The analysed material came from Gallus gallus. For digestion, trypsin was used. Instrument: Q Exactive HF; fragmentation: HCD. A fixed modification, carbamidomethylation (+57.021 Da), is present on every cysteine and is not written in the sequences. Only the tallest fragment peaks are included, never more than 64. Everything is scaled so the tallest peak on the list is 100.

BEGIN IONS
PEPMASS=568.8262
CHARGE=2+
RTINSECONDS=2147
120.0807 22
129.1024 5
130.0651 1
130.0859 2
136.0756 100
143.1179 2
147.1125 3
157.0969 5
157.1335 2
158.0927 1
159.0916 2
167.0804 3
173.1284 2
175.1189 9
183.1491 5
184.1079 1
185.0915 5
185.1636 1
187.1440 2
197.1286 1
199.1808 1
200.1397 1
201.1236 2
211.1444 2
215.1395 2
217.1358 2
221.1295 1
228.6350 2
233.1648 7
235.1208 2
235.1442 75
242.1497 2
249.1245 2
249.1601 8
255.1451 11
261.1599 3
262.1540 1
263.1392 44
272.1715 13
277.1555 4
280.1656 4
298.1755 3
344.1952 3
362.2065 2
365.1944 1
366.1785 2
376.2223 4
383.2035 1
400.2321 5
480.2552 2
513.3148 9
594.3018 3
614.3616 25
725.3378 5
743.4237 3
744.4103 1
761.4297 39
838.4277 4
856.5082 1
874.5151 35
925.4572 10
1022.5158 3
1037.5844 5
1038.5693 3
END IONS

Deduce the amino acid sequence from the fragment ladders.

The precursor m/z of 568.8262 at charge 2+ translates to a neutral mass of 1135.638 Da.

y fragments, read from the C-terminus, starting with one water and one proton (19.018):
y1 175.1189: +156.1011 = R
y2 272.1715: +97.0526 = P
y3 400.2321: +128.0606 = Q
y4 513.3148: +113.0827 = L/I
y5 614.3616: +101.0468 = T
y6 761.4297: +147.0681 = F
y7 874.5151: +113.0854 = L/I
y8 1037.5844: +163.0693 = Y
The gap from the last y ion to the whole peptide (MH+) is 99.06, which corresponds to V

b ladder, read from the N-terminal end, beginning with a proton (1.007):
b2 263.1392: +262.1319 = tentatively V + Y, order unknown
b3 376.2223: +113.0831 = L/I

Calculated mass 1135.639 Da; matched peptide VYLFTLQPR. Note that the steps do not separate L from I.

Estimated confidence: firm
Peaks accounted for:
Y immonium: 136.0756
a2: 235.1442
b2: 263.1392
y6: 761.4297
y7: 874.5151
y5: 614.3616
F immonium: 120.0807
y2: 272.1715
y2-NH3: 255.1451
y4: 513.3148
y1: 175.1189
int YL-CO: 249.1601
int LF-CO: 233.1648
y8: 1037.5844
y3: 400.2321
int YL: 277.1555
b3: 376.2223
int LF: 261.1599
int LFT-H2O: 344.1952
y6-H2O: 743.4237
int TL: 215.1395
int LFT: 362.2065
int LQ: 242.1497
int TL-CO: 187.1440
int FT: 249.1245
int TL-H2O: 197.1286
y1-NH3: 158.0927
y6-NH3: 744.4103
y3-NH3: 383.2035
int FT-CO: 221.1295
y7-H2O: 856.5082